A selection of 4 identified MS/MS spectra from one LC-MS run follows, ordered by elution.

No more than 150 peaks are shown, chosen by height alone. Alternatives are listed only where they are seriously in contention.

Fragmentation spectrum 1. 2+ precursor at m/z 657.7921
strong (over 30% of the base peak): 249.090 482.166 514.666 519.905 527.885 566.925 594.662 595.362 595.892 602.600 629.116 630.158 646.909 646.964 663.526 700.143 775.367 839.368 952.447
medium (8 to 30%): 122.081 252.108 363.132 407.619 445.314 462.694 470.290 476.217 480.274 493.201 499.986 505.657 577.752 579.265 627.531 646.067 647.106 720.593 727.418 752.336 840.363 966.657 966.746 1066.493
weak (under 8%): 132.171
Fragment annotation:
752.336 → y6
839.368 → y7 +S
952.447 → y8 +L
1066.493 → y9 +N
249.090 → b2 +M[+15.9949]T
363.132 → b3 +N
476.217 → b4 +L
775.367 → y7-CH4SO
Sequence: M[+15.9949]TNLSTQNM[+15.9949]SR - 0.90
Elemental formula: C49H87N17O21S2; Precursor error: -0.6 ppm

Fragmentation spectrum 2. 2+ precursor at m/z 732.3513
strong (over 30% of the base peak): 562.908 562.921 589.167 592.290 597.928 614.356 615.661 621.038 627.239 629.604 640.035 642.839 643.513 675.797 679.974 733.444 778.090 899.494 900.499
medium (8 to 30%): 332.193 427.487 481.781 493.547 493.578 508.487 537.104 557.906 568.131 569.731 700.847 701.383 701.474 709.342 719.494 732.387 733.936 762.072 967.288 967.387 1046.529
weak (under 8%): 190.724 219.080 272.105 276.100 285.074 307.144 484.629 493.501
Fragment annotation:
332.193 → y3 +NAK
701.383 → y6 +QIQ
899.494 → y8 +PT
1046.529 → y9 +M[+15.9949]
272.105 → b3-H2O
900.499 → y8 13C
Sequence: ASMQM[+15.9949]PTQIQNAK - 0.90
Elemental formula: C59H102N18O21S2; Precursor error: -1.9 ppm

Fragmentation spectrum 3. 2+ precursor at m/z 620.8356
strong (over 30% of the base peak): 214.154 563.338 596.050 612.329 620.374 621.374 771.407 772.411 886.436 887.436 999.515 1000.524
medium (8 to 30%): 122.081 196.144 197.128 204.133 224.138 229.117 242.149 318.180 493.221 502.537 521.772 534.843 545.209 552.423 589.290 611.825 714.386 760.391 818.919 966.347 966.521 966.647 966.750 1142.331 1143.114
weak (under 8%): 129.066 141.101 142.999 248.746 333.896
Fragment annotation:
714.386 → y6
771.407 → y7 +G
886.436 → y8 +D
999.515 → y9 +I
242.149 → b2 +QI
224.138 → b2-H2O
214.154 → a2
611.825 → prec-H2O 2+
229.117 → int(ID)
772.411 → y7 13C
887.436 → y8 13C
1000.524 → y9 13C
Sequence: QIIDGPSQNLR - 0.90
Elemental formula: C52H89N17O18; Precursor error: -0.4 ppm

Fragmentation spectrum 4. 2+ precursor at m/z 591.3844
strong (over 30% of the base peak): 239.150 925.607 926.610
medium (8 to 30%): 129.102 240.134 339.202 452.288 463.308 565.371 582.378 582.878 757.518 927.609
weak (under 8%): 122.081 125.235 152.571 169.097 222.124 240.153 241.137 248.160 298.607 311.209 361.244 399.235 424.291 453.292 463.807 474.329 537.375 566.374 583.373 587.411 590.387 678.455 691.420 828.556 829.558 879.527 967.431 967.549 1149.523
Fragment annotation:
248.160 → y2 +TK
361.244 → y3 +I
474.329 → y4 +I
587.411 → y5 +L
757.518 → y7 +GL
828.556 → y8 +A
925.607 → y9 +P
463.308 → y9 2+
129.102 → y1-H2O
239.150 → b2-H2O
240.134 → b2-NH3
691.420 → b7-NH3
582.378 → prec-H2O 2+
169.097 → int(PA)
339.202 → int(PAGL)
452.288 → int(PAGLL)
565.371 → int(PAGLLI)
240.153 → b2-H2O 13C
241.137 → b2-NH3 13C
453.292 → int(PAGLL) 13C
463.807 → y9 2+ 13C
566.374 → int(PAGLLI) 13C
829.558 → y8 13C
926.610 → y9 13C
927.609 → y9 13C2
Sequence: QKPAGLLIITK - 0.99
Elemental formula: C55H100N14O14; Precursor error: -0.1 ppm

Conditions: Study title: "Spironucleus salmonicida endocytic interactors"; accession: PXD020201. In terms of species, the sample is from Spironucleus salmonicida. Recorded for this sample: extract: native anti-HA co-immunoprecipitation eluate. Cleaved with trypsin. Data were collected on Orbitrap Fusion Lumos.